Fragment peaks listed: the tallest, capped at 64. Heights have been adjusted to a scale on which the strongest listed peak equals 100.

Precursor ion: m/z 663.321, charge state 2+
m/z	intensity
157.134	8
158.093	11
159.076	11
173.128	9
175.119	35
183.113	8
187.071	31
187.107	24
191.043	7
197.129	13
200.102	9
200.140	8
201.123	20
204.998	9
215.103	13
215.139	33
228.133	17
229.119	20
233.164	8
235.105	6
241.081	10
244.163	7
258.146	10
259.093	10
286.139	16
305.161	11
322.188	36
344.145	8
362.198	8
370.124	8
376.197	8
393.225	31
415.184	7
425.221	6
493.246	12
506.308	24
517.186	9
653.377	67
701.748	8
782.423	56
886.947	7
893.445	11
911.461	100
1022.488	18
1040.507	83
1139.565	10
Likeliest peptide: ADVEEEFLAFR
Confidence: 99%
Competing matches: none close
Modified residues: none
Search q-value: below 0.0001
Taxon: Homo sapiens
Neutral mass: 1324.627 Da
Order not shown by the fragments: A1-D2
Fragment ions: 158.093 y1-NH3; 159.076 a2; 175.119 y1; 187.071 b2; 187.107 internal-DV-CO; 201.123 internal-VE-CO; 215.103 internal-DV; 229.119 internal-VE; 241.081 internal-EE-H2O; 258.146 a3; 259.093 internal-EE; 286.139 b3; 305.161 y2-NH3; 322.188 y2; 344.145 internal-DVE; 376.197 y3-NH3; 393.225 y3; 415.184 b4; 506.308 y4; 653.377 y5; 782.423 y6; 893.445 y7-H2O; 911.461 y7; 1022.488 y8-H2O; 1040.507 y8; 1139.565 y9

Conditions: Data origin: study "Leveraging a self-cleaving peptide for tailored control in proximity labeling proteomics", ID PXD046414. This one is from Homo sapiens. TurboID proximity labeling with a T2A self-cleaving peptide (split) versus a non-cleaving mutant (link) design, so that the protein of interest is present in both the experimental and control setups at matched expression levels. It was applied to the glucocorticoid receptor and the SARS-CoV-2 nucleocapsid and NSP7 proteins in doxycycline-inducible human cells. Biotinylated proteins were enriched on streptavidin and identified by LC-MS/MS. Experimental condition: material: cells; extract: streptavidin pull-down of biotinylated proteins. Protease for the digest: trypsin. Mass spectrometer used: Q Exactive HF. The peak lists were processed by MaxQuant, which moves fragments of known charge to their 1+ m/z.